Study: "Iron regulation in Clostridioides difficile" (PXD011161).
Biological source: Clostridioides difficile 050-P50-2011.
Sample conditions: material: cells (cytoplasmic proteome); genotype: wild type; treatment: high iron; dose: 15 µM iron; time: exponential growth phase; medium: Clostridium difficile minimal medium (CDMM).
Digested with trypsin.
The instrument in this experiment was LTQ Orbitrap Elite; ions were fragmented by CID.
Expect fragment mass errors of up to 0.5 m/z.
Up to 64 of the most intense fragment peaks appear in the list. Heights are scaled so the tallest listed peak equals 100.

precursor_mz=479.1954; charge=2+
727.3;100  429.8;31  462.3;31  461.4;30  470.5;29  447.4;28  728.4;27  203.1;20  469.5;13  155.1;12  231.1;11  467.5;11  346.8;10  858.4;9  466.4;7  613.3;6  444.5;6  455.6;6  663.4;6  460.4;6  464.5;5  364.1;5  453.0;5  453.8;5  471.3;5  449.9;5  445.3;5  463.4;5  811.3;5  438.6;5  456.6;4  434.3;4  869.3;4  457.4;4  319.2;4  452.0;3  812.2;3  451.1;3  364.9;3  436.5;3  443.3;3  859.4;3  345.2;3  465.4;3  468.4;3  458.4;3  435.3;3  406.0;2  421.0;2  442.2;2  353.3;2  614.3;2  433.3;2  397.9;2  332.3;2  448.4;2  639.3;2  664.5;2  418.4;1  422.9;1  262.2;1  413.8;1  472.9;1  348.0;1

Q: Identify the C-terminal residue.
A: The residue is lysine (K).

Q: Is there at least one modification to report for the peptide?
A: Yes. What should be reported: oxidation on M4 and oxidation on M5.

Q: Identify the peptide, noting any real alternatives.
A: VMNM[Oxidation]M[Oxidation]GDK - 99%

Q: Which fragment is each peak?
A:
203.1 a2
231.1 b2
262.2 y2
319.2 y3
345.2 b3
429.8 y7^2
470.5 precursor-H2O^2
613.3 y5
614.3 y5 iso1
639.3 b5
727.3 y6
728.4 y6 iso1
811.3 b7
812.2 b7 iso1
858.4 y7
859.4 y7 iso1

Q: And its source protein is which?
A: Pyruvate carboxylase (pycA, A0AAX3H520), residues 113 to 120; the same sequence is also encoded elsewhere (other genes: 1).

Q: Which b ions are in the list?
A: b2, b3, b5 and b7.